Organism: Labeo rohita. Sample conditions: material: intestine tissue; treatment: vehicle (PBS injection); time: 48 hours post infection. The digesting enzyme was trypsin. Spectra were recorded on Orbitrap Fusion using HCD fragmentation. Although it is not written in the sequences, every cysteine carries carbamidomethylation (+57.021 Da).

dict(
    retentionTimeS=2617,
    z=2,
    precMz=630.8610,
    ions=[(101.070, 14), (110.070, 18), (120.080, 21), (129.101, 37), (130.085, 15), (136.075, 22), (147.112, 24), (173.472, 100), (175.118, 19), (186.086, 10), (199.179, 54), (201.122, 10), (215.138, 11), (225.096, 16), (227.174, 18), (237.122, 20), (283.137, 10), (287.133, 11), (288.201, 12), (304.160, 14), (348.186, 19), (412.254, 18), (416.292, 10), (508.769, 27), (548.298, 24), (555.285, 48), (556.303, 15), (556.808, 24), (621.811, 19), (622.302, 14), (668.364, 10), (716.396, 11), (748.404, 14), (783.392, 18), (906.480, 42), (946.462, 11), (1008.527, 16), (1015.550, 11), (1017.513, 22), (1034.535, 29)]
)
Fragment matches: 199.179 = a2, 906.480 = y9, 129.101 = y1-H2O, 1034.535 = y10, 508.769 = y10-H2O++, 147.112 = y1, 548.298 = y5, 1017.513 = y10-NH3, 348.186 = y3, 227.174 = b2, 412.254 = b4, 130.085 = y1-NH3, 101.070 = imm Q, 287.133 = int. QGT
ID: LIQGTSITVSNK
Confidence: 99%
Molecular formula: C54H97N15O19; Calculated monoisotopic mass: 1259.7085 Da; Precursor mass error: -0.8 ppm; Intensity explained: 41%; Cleavages seen: 6 of 11; Measured neutral mass: 1259.707 Da; Residues whose order the peaks leave open: T5-I7, T8-V9, S10-N11